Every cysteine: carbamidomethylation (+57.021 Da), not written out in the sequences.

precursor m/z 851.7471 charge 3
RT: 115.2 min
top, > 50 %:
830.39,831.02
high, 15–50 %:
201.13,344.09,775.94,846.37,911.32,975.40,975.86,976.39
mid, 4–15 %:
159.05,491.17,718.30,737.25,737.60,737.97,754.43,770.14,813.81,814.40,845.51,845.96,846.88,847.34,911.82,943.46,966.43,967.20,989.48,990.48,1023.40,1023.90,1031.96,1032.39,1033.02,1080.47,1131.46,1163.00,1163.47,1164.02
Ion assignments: y11^2 (718.30), y14^2 (911.32), y15^2 (975.86), y16^2 (1031.96), y17^3 (737.60), y18^2 (1163.47), y18^3 (775.94), b3 (344.09), b4 (491.17), b8 (990.48), b17^2 (1080.47), y15-H2O^2 (966.43), a2 (201.13), precursor-H2O^3 (845.96)
Match: DIDFLKEEEHDRFLEEIM(+15.99)TK
Match confidence: confident
Chemical formula: C112H173N27O39S
Theoretical neutral mass: 2552.2105 Da
Error: +3.5 ppm
Bond coverage: 8 of 19
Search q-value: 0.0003
Protein: Inosine-5'-monophosphate dehydrogenase 2 (Impdh2, P24547)
Position in protein: 162-181
Species: Mus musculus

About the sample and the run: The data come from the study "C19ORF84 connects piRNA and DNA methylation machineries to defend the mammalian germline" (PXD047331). Taxon: Mus musculus. The sample was digested using trypsin. Fragment spectra were generated by HCD and measured on Orbitrap Fusion Lumos. Fragment masses are of low resolution, good to about 0.5 m/z.